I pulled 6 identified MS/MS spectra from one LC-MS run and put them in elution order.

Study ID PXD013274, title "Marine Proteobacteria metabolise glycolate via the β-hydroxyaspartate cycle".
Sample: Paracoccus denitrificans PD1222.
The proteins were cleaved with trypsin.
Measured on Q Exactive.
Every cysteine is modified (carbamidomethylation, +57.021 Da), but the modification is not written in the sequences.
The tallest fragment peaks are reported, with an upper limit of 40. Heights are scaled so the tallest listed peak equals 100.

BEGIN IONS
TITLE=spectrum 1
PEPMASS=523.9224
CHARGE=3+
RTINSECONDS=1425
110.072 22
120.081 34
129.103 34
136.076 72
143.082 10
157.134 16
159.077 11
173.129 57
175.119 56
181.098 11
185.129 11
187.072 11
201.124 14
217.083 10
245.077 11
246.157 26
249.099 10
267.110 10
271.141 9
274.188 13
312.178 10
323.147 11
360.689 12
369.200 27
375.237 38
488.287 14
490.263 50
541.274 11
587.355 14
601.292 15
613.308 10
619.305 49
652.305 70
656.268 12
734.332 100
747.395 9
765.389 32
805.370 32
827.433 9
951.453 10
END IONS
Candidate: SIEHGQLADEDTVR [99%]
Chemical formula: C64H104N20O26
Fragment assignments: imm. H = 110.07; internal LA-CO = 157.13; internal AD-CO = 159.08; a2 = 173.13; y1 = 175.12; internal LA = 185.13; internal AD = 187.07; b2 = 201.12; internal DT = 217.08; internal DE = 245.08; internal EH-H2O = 249.10; internal EH = 267.11; y2 = 274.19; internal HGQ = 323.15; y3 = 375.24; y4 = 490.26; y5-H2O = 601.29; y5 = 619.31; b6 = 652.31; y6 = 734.33; b7 = 765.39; y7 = 805.37; b9 = 951.45

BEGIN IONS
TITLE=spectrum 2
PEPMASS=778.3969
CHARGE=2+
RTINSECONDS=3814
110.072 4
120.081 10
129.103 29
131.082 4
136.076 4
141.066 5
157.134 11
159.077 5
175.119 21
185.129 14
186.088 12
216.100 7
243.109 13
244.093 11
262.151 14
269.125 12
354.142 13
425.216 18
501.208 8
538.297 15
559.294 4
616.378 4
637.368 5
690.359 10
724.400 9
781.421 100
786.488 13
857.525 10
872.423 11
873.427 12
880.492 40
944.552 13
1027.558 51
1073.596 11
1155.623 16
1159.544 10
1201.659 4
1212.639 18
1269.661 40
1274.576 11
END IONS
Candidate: ASQGGQFVGSVLYSR [99%]
Chemical formula: C68H106N20O22
Fragment assignments: imm. F = 120.08; a2 = 131.08; imm. Y = 136.08; b2-H2O = 141.07; b2 = 159.08; y1 = 175.12; internal QG = 186.09; internal SQ = 216.10; internal QGG = 243.11; y2 = 262.15; b3-H2O = 269.13; y3 = 425.22; y4 = 538.30; y5 = 637.37; y13-H2O 2+ = 690.36; y6 = 724.40; y7 = 781.42; y8 = 880.49; y9 = 1027.56; y10 = 1155.62; y11 = 1212.64; y12 = 1269.66

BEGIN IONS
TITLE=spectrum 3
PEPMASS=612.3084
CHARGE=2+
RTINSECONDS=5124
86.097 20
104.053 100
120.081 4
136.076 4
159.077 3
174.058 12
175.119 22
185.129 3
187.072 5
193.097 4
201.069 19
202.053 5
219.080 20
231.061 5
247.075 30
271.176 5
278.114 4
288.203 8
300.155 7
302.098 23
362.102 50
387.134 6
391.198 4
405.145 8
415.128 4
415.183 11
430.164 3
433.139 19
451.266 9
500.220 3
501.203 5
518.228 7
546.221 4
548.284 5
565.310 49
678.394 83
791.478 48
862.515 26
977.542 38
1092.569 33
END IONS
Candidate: MDDALINYLR [99%]
Chemical formula: C53H86N14O17S
Fragment assignments: imm. L/I = 86.10; imm. M = 104.05; imm. Y = 136.08; internal DA-CO = 159.08; y1 = 175.12; internal AL = 185.13; internal DA = 187.07; a2 = 219.08; internal DD = 231.06; b2 = 247.08; y2-NH3 = 271.18; internal NY = 278.11; y2 = 288.20; internal DAL = 300.16; internal DDA = 302.10; b3 = 362.10; internal INY = 391.20; a4 = 405.15; b4-H2O = 415.13; internal DDAL = 415.18; b4 = 433.14; y3 = 451.27; a5 = 518.23; b5 = 546.22; y4-NH3 = 548.28; y4 = 565.31; y5 = 678.39; y6 = 791.48; y7 = 862.52; y8 = 977.54; y9 = 1092.57

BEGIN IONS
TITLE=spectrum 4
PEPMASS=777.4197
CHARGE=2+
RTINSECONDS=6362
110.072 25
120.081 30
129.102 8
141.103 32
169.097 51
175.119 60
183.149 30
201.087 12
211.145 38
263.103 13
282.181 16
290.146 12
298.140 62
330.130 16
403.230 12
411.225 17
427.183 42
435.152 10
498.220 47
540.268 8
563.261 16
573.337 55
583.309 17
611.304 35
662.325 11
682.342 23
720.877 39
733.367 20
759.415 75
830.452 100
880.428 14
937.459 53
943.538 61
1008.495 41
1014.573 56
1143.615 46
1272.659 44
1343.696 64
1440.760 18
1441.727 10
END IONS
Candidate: IPAEEALAWGLIDR [99%]
Chemical formula: C71H112N18O21
Fragment assignments: internal PA-CO = 141.10; internal PA = 169.10; y1 = 175.12; a2 = 183.15; internal AE = 201.09; b2 = 211.15; b3 = 282.18; y2 = 290.15; internal PAE = 298.14; internal AEE = 330.13; y3 = 403.23; b4 = 411.23; internal PAEE = 427.18; internal PAEEA = 498.22; b5 = 540.27; y5 = 573.34; a6 = 583.31; b6 = 611.30; y13 2+ = 720.88; y6 = 759.42; y7 = 830.45; y8 = 943.54; y9 = 1014.57; y10 = 1143.62; y11 = 1272.66; y12 = 1343.70; y13 = 1440.76

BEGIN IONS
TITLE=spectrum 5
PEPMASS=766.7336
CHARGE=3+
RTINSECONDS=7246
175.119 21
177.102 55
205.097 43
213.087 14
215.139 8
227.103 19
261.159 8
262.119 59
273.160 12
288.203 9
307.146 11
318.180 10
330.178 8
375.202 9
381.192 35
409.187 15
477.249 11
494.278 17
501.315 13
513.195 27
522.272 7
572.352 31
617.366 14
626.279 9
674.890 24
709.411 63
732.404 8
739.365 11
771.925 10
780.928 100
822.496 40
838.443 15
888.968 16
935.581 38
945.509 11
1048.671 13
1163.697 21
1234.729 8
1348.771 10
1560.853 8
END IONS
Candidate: GFGFLTDPDGGADILLHANVLR [99%]
Chemical formula: C104H160N28O31
Fragment assignments: y1 = 175.12; a2 = 177.10; b2 = 205.10; internal DP = 213.09; internal LT = 215.14; internal FL = 261.16; b3 = 262.12; y2 = 288.20; internal GFL = 318.18; a4 = 381.19; b4 = 409.19; a5 = 494.28; y4 = 501.32; internal PDGGAD = 513.20; b5 = 522.27; y5 = 572.35; y13 2+ = 674.89; y6 = 709.41; y14 2+ = 732.40; y15-H2O 2+ = 771.93; y15 2+ = 780.93; y7 = 822.50; y16 2+ = 838.44; y17 2+ = 888.97; y8 = 935.58; y18 2+ = 945.51; y9 = 1048.67; y10 = 1163.70; y11 = 1234.73; y13 = 1348.77; y15 = 1560.85

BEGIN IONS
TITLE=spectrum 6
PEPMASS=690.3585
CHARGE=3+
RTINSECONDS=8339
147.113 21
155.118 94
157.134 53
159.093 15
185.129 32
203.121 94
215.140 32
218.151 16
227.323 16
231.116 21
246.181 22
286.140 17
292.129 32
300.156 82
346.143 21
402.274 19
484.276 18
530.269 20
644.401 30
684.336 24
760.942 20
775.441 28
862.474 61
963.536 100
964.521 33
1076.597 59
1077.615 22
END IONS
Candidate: VMDAITAYQLTSMLEGVVK [99%]
Chemical formula: C91H153N21O29S2
Fragment assignments: y1 = 147.11; internal AI-CO = 157.13; internal AI = 185.13; a2 = 203.12; internal IT = 215.14; b2 = 231.12; y2 = 246.18; internal EGV = 286.14; internal YQ = 292.13; internal DAI = 300.16; b3 = 346.14; y4 = 402.27; b5 = 530.27; y6 = 644.40; b7-H2O = 684.34; y7 = 775.44; y8 = 862.47; y9 = 963.54; y10 = 1076.60